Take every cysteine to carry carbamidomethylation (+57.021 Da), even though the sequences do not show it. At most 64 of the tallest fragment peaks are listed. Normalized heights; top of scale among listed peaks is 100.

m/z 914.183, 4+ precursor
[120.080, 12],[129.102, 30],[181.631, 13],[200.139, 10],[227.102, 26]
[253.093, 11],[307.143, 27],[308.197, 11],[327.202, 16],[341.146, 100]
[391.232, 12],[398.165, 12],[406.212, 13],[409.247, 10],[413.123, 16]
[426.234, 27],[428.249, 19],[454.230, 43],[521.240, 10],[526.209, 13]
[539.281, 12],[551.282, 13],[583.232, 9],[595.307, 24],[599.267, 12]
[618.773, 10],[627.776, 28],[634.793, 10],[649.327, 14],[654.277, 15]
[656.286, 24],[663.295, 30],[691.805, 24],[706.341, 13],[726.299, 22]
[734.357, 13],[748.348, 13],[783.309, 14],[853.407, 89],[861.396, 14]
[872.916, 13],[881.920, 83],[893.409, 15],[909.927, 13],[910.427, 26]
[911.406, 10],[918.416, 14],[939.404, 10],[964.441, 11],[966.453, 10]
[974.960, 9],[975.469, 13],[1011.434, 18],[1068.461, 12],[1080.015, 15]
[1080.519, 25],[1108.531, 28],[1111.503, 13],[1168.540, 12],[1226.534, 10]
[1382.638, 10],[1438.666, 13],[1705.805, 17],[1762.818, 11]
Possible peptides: not identified

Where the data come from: Sample: Mus musculus. Experimental condition: material: keratinocytes; genotype: Cre-inducible TurboID-MAP3K1 transgenic. Enzyme used for proteolysis: trypsin. Recorded with HCD fragmentation (instrument: Orbitrap Eclipse).